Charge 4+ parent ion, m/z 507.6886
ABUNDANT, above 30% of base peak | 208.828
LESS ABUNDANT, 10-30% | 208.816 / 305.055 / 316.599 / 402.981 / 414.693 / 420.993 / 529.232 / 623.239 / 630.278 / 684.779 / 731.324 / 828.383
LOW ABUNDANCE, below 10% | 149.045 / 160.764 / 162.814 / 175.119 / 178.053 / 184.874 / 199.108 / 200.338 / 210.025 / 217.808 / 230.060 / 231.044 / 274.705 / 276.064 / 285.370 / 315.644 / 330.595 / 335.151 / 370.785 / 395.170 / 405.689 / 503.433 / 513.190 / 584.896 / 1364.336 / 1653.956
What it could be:
#1 C[Carbamidomethyl]DC[Carbamidomethyl]SHADGC[Carbamidomethyl]HPTTGHC[Carbamidomethyl]R | 99%
PTMs: carbamidomethylation on C1, carbamidomethylation on C3, carbamidomethylation on C9 and carbamidomethylation on C16
Elemental formula: C75H114N30O29S4
Theoretical neutral mass: 2026.7251 Da
Share of listed intensity explained: 38%
Cleavages seen: 9 of 16
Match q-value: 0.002
Protein's organism: Mus musculus
Residues the ladder does not order: C3-H5, A6-H10, G14-H15
Ions assigned: 175.119 [y1+], 276.064 [b2+], 315.644 [y5++], 330.595 [b5++], 335.151 [y2+], 405.689 [y7-H2O++], 414.693 [y7++], 503.433 [p-NH3++++], 529.232 [y4+], 584.896 [y15+++], 623.239 [y16+++], 630.278 [y5+], 684.779 [y12++], 731.324 [y6+], 828.383 [y7+]

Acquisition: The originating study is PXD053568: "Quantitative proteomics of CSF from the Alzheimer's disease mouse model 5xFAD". Sample origin: Mus musculus. Sample details: material: cerebrospinal fluid. Digestion: trypsin. MS/MS on Q Exactive HF, fragmentation by HCD.